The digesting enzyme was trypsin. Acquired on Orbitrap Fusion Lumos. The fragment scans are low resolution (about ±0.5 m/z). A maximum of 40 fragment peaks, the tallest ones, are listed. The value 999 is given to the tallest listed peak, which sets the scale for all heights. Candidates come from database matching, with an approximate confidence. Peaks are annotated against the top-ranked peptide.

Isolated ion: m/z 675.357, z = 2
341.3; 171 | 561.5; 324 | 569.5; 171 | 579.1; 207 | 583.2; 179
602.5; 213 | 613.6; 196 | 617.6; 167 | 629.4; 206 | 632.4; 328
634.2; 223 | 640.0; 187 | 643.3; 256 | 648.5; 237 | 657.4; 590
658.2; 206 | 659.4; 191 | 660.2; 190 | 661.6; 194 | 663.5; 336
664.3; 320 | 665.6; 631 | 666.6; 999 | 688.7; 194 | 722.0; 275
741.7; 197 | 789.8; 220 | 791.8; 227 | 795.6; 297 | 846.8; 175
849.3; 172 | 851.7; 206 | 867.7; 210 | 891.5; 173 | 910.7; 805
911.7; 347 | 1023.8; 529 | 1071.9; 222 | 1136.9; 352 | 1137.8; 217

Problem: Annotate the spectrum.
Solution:
- y5, 561.5
- y6, 632.4
- y7, 795.6
- y8, 910.7
- y9, 1023.8
- y10, 1136.9
- b7, 789.8
- b8, 846.8
- b10-NH3, 1071.9
- parent-H2O(2+), 666.6
- y8+i, 911.7
- y10+i, 1137.8

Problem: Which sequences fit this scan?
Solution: VNLIDYAGLESR
Reliability: 99%

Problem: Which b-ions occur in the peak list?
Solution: b7 and b8.

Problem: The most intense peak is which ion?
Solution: The peak at m/z 666.6 comes from parent-H2O(2+), that is, the whole peptide after loss of water.

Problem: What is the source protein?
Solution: Electron transfer flavoprotein-ubiquinone oxidoreductase (SELMODRAFT_151870, D8S1Y0), residues 470 to 481 (other genes whose proteins hold it: 1).